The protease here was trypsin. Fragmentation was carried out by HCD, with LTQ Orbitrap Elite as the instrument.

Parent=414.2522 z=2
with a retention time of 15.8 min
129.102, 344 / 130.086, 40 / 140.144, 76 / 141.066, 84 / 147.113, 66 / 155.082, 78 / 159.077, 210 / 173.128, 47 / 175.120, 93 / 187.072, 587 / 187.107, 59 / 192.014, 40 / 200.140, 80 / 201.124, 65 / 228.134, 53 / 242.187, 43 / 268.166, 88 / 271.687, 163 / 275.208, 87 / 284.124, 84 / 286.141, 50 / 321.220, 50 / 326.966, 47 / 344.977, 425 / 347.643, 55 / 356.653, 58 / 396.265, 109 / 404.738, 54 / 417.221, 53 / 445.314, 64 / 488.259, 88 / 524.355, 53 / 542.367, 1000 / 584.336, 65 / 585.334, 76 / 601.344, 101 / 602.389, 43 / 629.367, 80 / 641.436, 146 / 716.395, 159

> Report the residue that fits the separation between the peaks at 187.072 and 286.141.
The match is valine (V): gap 99.069, residue mass 99.068.

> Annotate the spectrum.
{"129.102": "y1-H2O", "130.086": "y1-NH3", "147.113": "y1", "155.082": "int PG", "159.077": "a2", "187.072": "b2", "242.187": "int LK", "268.166": "int PGL", "271.687": "y5++", "275.208": "y2", "286.141": "b3", "321.220": "y6++", "445.314": "y4", "542.367": "y5", "641.436": "y6"}

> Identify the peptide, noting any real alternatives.
1. GEVPGLKK (prob. 0.99)

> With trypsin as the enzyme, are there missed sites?
After K7; 1 in total.

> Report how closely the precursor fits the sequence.
With a calculated m/z of 414.2529, the error comes to -1.7 ppm.

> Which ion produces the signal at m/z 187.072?
The annotation at m/z 187.072 is b2, which stands for the first 2 residues (GE), charge 1+.

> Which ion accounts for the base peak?
The peak at m/z 542.367 comes from y5, that is, the last 5 residues (PGLKK), charge 1+.